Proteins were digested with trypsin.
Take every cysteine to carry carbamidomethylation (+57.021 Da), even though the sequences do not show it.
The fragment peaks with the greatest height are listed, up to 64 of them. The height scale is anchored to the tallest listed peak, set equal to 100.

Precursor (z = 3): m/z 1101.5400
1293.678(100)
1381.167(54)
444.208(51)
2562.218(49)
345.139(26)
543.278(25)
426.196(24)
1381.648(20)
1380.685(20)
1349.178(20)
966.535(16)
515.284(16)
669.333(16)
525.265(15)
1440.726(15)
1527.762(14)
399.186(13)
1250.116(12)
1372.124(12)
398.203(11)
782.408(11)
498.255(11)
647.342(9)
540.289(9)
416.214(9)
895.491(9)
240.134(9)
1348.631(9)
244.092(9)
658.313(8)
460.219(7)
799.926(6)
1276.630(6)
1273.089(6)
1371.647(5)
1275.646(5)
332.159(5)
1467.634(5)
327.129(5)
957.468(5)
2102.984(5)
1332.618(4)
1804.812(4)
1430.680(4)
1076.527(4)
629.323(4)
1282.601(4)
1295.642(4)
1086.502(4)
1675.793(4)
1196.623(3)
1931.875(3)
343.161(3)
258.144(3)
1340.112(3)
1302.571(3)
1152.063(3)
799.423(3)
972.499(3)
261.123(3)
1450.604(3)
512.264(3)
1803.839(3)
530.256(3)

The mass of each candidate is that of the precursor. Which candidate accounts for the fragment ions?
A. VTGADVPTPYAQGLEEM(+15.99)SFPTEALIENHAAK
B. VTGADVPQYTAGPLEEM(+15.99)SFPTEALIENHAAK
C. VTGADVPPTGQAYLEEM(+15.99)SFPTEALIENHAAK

Answer A: VTGADVPTPYAQGLEEM(+15.99)SFPTEALIENHAAK. The matched b and y ions number 17 for A, 15 for B and 15 for C.

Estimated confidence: firm
Labelled peaks: 1293.678 -> y12 | 444.208 -> b5 | 2562.218 -> y23 | 345.139 -> internal TGAD | 543.278 -> b6 | 426.196 -> b5-H2O | 1380.685 -> y25(2+) | 966.535 -> y9 | 515.284 -> a6 | 669.333 -> y6 | 525.265 -> b6-H2O | 1440.726 -> y13 | 1527.762 -> y14 | 399.186 -> internal PTEA | 1372.124 -> y25-NH3(2+) | 782.408 -> y7 | 647.342 -> y12(2+) | 540.289 -> y5 | 416.214 -> a5 | 895.491 -> y8 | 240.134 -> b3-H2O | 244.092 -> internal EN | 658.313 -> internal PTPYAQ | 460.219 -> internal PYAQ | 1276.630 -> y12-NH3 | 1273.089 -> y23-NH3(2+) | 1371.647 -> y25-H2O(2+) | 1275.646 -> y12-H2O | 332.159 -> internal PYA | 2102.984 -> y19 | 1196.623 -> y11 | 343.161 -> internal GADV | 258.144 -> b3 | 261.123 -> internal PY | 1803.839 -> y16 | 530.256 -> internal PTPYA